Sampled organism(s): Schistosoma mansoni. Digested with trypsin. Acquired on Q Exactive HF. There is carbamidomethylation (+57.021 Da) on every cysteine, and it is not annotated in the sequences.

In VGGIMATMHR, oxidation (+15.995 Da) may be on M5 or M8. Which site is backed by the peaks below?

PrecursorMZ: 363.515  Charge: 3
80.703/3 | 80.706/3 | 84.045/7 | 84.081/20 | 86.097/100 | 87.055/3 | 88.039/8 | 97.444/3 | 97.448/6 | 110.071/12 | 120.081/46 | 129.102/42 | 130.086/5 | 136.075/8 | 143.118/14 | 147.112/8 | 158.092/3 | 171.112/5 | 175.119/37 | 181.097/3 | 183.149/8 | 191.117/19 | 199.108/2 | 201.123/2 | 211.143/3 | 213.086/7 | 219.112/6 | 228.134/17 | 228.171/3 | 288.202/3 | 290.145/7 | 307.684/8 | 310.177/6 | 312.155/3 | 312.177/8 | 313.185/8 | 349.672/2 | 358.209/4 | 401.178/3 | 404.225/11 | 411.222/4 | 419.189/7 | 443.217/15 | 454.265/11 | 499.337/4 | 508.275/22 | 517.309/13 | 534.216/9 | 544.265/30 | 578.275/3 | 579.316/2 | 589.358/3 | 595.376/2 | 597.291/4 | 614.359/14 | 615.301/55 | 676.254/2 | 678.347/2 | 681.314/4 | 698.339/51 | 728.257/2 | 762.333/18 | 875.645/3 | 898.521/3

M5 accounts for y3 at 443.217, y4 at 544.265 and y5 at 615.301, which M8 cannot do. The residue carrying it is M5: VGGIM(ox)ATMHR.

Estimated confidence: 99%
Peak annotations: 175.119: y1 | 312.177: y2 | 443.217: y3 | 544.265: y4 | 615.301: y5 | 762.333: y6 | 158.092: y1-NH3 | 597.291: y5-H2O | 698.339: y6-CH4SO | 129.102: a2 | 143.118: internal GI-CO | 171.112: internal GI | 228.134: internal GGI | 86.097: Imm-L/I | 110.071: Imm-H